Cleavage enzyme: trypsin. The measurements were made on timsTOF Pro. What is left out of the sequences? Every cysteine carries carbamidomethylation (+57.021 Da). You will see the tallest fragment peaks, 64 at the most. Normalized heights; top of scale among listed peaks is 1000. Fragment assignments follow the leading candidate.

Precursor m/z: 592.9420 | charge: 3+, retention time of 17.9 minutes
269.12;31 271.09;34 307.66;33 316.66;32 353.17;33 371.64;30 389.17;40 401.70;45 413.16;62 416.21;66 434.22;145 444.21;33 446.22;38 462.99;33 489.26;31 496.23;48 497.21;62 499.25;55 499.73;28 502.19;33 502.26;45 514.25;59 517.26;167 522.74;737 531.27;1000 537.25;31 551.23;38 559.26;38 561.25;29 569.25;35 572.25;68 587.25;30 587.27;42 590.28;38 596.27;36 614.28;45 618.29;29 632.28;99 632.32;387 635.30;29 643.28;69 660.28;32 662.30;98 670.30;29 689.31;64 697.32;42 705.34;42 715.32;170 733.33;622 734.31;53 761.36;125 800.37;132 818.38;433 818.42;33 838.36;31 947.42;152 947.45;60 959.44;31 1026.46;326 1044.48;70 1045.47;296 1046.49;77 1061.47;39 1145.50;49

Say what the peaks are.
y5-H2O^2+ (307.66) | y5^2+ (316.66) | TDTA internal (389.17) | PEGE internal (413.16) | y3-H2O (416.21) | y3 (434.22) | b4 (446.22) | b10-H2O^2+ (499.73) | y4-NH3 (514.25) | y9^2+ (522.74) | y4 (531.27) | y15^3+ (559.26) | b5 (561.25) | precursor-NH3^3+ (587.27) | y5 (632.32) | b6 (662.30) | a7 (705.34) | b7-H2O (715.32) | b7 (733.33) | y6 (761.36) | y7-H2O (800.37) | y7 (818.38) | y8 (947.42) | b9 (959.44) | y9-H2O (1026.46) | y9 (1044.48) | b11 (1145.50)

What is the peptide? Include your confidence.
* TDKTDTAPEGETPMQR, near certain, 99%